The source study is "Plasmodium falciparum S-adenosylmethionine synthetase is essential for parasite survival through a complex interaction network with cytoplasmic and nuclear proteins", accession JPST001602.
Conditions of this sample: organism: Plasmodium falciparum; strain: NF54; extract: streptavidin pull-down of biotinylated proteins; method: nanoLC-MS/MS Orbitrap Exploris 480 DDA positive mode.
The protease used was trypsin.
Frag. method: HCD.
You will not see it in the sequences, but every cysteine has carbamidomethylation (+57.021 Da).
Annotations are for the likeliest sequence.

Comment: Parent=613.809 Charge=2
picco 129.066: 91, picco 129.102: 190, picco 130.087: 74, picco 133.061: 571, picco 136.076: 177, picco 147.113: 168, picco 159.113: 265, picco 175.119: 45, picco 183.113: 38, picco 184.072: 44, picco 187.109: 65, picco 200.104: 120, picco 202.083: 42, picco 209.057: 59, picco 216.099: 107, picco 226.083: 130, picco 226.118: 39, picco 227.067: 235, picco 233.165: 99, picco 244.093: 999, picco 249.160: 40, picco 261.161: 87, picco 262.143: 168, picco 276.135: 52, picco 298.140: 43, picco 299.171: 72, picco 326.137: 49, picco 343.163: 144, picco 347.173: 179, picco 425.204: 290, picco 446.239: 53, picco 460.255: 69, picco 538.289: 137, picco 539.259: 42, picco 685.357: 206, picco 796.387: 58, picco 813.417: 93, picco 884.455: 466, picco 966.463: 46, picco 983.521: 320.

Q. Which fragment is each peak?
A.
ion	m/z
b2	244.093
y7	884.455
y8	983.521
y3	425.204
b2-NH3	227.067
y5	685.357
y1-H2O	129.102
int(AQF)	347.173
immonium Y	136.076
y2	262.143
y1	147.113
b3	343.163
y4	538.289
b2-H2O	226.083
int(AQ)	200.104
a2	216.099
int(FI-CO)	233.165
y6	813.417
int(FI)	261.161
y1-NH3	130.087
int(QVA)	299.171
int(AQFI)	460.255
y6-NH3	796.387
int(VAQF)	446.239
int(QF)	276.135
b3-NH3	326.137

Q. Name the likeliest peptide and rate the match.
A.
  DQVAQFIYDK (confident, 99%)

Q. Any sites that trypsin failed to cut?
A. No, none.